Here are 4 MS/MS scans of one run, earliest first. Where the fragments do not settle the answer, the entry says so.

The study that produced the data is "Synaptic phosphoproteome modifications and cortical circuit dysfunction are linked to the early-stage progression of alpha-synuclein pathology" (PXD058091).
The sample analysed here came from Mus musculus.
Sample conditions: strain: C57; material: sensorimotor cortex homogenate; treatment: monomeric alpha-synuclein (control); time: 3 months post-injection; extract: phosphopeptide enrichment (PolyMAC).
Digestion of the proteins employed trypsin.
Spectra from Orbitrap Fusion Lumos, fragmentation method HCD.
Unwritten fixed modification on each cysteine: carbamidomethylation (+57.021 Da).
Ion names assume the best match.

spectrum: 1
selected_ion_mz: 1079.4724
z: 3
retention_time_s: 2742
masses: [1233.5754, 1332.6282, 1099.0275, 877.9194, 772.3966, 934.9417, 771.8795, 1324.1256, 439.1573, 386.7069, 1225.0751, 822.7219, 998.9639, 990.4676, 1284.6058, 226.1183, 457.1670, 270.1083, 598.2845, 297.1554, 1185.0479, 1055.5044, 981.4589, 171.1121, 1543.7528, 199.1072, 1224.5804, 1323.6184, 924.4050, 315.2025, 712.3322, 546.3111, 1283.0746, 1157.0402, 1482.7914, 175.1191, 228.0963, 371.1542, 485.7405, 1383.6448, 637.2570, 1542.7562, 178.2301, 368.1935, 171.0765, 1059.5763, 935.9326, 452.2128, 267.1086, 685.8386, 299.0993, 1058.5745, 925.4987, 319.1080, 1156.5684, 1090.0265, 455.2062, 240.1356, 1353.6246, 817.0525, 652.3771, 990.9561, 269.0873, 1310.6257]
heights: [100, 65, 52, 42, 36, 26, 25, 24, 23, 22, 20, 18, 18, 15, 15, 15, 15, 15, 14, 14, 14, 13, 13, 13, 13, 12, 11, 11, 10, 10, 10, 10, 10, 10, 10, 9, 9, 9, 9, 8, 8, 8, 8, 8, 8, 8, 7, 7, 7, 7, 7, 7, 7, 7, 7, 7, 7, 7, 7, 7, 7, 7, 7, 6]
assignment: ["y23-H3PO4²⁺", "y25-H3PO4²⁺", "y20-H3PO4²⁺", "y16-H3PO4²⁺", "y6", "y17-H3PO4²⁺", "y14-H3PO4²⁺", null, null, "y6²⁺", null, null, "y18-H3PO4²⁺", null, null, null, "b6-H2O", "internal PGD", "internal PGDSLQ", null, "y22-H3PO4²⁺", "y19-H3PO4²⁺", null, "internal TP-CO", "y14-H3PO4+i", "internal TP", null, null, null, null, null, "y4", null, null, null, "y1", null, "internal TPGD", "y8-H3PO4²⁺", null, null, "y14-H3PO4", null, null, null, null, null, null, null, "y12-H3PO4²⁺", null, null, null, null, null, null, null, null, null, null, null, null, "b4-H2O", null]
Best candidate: GDGGSTPTPGDSLQNPDTASEALS(+79.97)EPESQRR
Certainty: low, 60%
Not ruled out: GDGGSTPTPGDSLQNPDTAS(+79.97)EALSEPESQRR [very low, 25%]; anything else [very low, 15%]
These differ only in where the modification sits.

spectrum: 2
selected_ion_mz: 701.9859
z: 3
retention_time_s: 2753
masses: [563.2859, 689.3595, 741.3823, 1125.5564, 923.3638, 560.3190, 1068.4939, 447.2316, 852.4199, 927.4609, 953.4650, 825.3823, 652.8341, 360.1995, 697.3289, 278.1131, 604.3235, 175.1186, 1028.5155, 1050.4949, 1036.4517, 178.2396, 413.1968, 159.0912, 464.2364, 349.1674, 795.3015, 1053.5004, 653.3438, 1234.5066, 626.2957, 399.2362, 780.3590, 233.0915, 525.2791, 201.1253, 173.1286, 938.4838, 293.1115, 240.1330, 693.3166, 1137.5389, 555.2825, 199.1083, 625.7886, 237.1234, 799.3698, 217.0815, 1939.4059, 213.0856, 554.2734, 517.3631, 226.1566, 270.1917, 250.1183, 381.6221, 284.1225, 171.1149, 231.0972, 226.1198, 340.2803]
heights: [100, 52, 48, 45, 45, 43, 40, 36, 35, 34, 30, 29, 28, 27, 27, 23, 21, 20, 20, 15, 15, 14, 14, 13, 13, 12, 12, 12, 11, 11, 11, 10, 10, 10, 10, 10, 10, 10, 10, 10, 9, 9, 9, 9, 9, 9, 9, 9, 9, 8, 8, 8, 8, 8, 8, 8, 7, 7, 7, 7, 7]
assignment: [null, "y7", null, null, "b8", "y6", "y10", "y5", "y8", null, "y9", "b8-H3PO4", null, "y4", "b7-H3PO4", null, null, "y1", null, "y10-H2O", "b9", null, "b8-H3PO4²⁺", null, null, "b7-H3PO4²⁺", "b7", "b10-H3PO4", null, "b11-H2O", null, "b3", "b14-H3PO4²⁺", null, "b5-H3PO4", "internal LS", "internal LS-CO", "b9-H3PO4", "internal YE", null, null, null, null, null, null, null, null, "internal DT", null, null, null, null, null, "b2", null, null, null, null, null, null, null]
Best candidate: RIEGS(+79.97)GDQIDTYELSGGAR
Certainty: high, 99%
Probable co-eluting peptide: YNPTWHCIVGR (2+, m/z 701.84): 278.11 [b2], 604.32 [y5], 741.38 [y6], 927.46 [y7], 1028.52 [y8], 1125.56 [y9]

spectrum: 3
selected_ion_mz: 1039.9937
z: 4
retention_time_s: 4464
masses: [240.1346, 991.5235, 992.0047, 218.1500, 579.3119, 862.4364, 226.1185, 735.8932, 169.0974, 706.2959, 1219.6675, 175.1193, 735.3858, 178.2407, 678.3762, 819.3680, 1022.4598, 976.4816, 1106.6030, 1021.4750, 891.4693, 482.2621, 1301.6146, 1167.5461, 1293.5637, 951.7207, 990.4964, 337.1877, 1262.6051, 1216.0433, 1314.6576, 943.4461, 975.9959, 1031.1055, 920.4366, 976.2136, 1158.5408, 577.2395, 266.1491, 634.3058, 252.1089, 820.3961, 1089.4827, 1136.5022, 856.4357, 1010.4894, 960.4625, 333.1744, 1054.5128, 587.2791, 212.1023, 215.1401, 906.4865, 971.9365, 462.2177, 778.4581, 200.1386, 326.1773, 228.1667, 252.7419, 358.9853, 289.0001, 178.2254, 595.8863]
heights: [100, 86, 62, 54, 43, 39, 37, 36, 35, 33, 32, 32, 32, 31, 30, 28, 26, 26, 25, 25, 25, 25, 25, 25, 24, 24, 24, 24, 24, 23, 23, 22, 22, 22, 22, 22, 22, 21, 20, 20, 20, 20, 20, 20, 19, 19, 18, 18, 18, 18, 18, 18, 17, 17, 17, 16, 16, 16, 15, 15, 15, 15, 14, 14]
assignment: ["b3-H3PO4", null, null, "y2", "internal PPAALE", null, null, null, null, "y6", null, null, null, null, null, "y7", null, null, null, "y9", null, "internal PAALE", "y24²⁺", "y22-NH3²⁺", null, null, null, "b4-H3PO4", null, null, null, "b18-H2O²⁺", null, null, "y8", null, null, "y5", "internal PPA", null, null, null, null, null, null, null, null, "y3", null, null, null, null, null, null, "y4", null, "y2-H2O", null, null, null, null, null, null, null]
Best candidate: GS(+79.97)LPPAALEPQTTVIHNPVDGIKESSDSTNTTIEDEDAK
Certainty: low, 55%
Not ruled out: GSLPPAALEPQTTVIHNPVDGIKESSDS(+79.97)TNTTIEDEDAK [very low, 10%]; GSLPPAALEPQTTVIHNPVDGIKESS(+79.97)DSTNTTIEDEDAK [very low, 5%]; GSLPPAALEPQTTVIHNPVDGIKES(+79.97)SDSTNTTIEDEDAK [very low, 5%]; anything else [very low, 25%]
These differ only in where the modification sits.

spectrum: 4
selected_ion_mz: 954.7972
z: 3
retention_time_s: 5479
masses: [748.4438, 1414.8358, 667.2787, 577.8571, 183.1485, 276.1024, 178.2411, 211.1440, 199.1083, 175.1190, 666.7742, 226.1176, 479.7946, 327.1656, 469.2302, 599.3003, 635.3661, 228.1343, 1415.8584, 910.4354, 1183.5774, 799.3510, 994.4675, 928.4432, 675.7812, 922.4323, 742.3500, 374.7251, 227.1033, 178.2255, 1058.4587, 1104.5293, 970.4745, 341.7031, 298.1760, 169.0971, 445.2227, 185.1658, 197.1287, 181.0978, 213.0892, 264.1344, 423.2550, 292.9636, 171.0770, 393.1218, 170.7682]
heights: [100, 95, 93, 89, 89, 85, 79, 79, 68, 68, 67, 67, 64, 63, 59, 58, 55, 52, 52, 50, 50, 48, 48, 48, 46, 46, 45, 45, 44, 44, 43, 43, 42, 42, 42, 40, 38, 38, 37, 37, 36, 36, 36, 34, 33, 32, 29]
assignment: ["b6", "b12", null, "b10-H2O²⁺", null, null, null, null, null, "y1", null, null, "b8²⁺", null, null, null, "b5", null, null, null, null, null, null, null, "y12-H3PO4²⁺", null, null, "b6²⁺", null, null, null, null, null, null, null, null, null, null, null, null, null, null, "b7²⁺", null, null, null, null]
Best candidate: LRVEHLPLLTIEPPSDS(+79.97)S(+79.97)VELSDR
Certainty: very low, 25%
Not ruled out: LRVEHLPLLTIEPPS(+79.97)DS(+79.97)SVELSDR [very low, 20%]; LRVEHLPLLTIEPPS(+79.97)DSS(+79.97)VELSDR [very low, 15%]; LRVEHLPLLTIEPPSDS(+79.97)SVELS(+79.97)DR [very low, 10%]; anything else [very low, 30%]
These differ only in where the modification sits.